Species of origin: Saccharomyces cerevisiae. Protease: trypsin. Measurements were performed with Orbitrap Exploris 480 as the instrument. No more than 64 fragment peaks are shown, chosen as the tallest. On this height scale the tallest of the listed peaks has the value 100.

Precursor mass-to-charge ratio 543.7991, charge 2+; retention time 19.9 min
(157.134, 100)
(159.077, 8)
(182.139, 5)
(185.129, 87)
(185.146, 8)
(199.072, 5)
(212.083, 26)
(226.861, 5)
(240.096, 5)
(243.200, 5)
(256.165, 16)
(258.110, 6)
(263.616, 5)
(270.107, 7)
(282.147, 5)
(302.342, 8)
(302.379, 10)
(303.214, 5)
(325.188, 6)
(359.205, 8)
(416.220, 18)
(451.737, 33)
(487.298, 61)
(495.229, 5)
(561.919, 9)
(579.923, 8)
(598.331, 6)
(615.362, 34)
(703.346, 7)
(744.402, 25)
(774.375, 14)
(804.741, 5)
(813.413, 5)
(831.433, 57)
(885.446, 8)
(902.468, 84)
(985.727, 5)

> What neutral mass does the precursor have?
The calculation (m/z − 1.00728) × 2 returns 1085.584 Da.

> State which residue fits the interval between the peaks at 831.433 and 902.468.
Peak-to-peak difference 71.035; matches alanine (A), residue mass 71.037.

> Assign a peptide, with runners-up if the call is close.
ALASEQPSRK (high, 99%)

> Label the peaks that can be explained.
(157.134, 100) a2
(159.077, 8) internal AS
(182.139, 5) unknown
(185.129, 87) b2
(185.146, 8) unknown
(199.072, 5) unknown
(212.083, 26) unknown
(226.861, 5) unknown
(240.096, 5) internal EQ-H2O
(243.200, 5) unknown
(256.165, 16) b3
(258.110, 6) internal EQ
(263.616, 5) unknown
(270.107, 7) unknown
(282.147, 5) unknown
(302.342, 8) unknown
(302.379, 10) unknown
(303.214, 5) y2
(325.188, 6) b4-H2O
(359.205, 8) unknown
(416.220, 18) y7^2
(451.737, 33) y8^2
(487.298, 61) y4
(495.229, 5) unknown
(561.919, 9) unknown
(579.923, 8) unknown
(598.331, 6) y5-NH3
(615.362, 34) y5
(703.346, 7) unknown
(744.402, 25) y6
(774.375, 14) unknown
(804.741, 5) unknown
(813.413, 5) unknown
(831.433, 57) y7
(885.446, 8) y8-NH3
(902.468, 84) y8
(985.727, 5) unknown

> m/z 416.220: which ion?
mz=416.220; ion=y7^2; description=the last 7 residues (SEQPSRK), charge 2+